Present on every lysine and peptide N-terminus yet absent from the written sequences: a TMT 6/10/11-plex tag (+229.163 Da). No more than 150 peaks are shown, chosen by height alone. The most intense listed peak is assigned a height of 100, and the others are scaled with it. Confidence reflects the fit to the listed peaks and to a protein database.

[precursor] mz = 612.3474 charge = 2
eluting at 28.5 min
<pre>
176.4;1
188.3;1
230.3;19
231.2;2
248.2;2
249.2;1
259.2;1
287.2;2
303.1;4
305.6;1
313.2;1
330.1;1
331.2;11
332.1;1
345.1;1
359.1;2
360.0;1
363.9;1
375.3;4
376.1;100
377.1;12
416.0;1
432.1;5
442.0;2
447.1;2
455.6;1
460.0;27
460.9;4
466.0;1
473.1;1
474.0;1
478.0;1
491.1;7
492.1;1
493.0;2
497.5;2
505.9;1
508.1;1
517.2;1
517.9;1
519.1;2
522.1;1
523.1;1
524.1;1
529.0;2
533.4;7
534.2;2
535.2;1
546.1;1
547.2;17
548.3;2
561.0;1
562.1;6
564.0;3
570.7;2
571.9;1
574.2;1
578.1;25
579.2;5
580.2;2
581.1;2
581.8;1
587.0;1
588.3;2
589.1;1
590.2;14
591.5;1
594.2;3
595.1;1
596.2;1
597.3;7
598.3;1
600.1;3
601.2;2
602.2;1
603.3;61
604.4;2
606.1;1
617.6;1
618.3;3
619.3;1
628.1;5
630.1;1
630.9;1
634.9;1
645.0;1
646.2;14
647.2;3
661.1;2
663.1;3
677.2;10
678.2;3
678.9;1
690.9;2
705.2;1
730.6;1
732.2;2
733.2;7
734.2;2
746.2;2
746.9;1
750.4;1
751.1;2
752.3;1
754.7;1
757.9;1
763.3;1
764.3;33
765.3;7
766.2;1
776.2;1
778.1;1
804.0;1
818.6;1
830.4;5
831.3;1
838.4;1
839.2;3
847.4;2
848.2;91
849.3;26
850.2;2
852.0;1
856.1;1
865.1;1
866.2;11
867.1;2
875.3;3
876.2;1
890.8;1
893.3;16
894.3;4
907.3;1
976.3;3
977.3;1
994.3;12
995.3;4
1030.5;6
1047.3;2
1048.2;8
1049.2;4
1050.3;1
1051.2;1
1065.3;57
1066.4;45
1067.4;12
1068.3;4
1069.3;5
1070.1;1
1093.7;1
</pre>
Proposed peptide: TESVSDK
Estimated confidence: 99%
Other contenders: none
Modifications: only the fixed ones | Backbone bonds with an ion: 6 of 6 | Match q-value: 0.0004 | Source protein: Ataxin-2-like protein (ATXN2L, Q8WWM7) | Species: Homo sapiens | Measured neutral mass: 1222.680 Da
Peak labels: 376.1: y1 | 491.1: y2 | 578.1: y3 | 677.2: y4 | 764.3: y5 | 893.3: y6 | 447.1: y6 2+ | 331.2: b1 | 460.0: b2 | 547.2: b3 | 646.2: b4 | 733.2: b5 | 848.2: b6 | 359.1: y1-NH3 | 875.3: y6-H2O | 628.1: b4-H2O | 303.1: a1 | 432.1: a2 | 519.1: a3 | 603.3: precursor-H2O 2+ | 360.0: y1-NH3 iso1 | 377.1: y1 iso1 | 460.9: b2 iso1 | 492.1: y2 iso1 | 548.3: b3 iso1 | 579.2: y3 iso1 | 647.2: b4 iso1 | 678.2: y4 iso1 | 734.2: b5 iso1 | 765.3: y5 iso1 | 849.3: b6 iso1 | 876.2: y6-H2O iso1 | 894.3: y6 iso1

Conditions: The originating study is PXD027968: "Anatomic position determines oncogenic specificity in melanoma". Taxon: Homo sapiens. Recorded for this sample: strain: WM3918; material: melanoma cells; genotype: CRKL overexpression; extract: anti-V5 immunoprecipitation; multiplexed groups: V5-tagged CRKL bait (6 replicates) and untagged CRKL control (5 replicates). Enzymatic digestion was performed using trypsin. Acquisition details: instrument Orbitrap Fusion Lumos, fragmentation CID. Expect fragment mass errors of up to 0.5 m/z.